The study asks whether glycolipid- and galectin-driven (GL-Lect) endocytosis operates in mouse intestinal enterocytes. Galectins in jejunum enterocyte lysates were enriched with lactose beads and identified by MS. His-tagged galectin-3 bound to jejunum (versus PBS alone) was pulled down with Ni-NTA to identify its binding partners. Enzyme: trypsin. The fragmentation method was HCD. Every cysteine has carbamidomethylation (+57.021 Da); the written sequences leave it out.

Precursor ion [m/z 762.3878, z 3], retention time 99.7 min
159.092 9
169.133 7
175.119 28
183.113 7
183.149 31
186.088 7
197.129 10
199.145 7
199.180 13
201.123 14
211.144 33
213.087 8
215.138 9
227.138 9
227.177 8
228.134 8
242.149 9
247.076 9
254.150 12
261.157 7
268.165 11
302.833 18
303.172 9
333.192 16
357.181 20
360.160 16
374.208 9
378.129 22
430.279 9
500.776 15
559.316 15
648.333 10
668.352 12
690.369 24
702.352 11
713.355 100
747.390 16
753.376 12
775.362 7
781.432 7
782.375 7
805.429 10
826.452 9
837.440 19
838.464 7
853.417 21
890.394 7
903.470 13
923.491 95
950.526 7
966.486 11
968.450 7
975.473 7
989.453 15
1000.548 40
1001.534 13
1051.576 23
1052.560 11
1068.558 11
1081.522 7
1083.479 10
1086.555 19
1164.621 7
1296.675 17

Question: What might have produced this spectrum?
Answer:
- DDFLGQVDVPLYPLPTENPR [99%]

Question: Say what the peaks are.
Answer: 175.119 = y1, 713.355 = y6, 357.181 = y6²⁺, 923.491 = y8, 1086.555 = y9, 1296.675 = y11, 805.429 = y14²⁺, 378.129 = b3, 775.362 = b7, 890.394 = b8, 989.453 = b9, 747.390 = y13-NH3²⁺, 374.208 = internal PLY

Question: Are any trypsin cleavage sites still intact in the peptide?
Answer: Missed cleavages: none.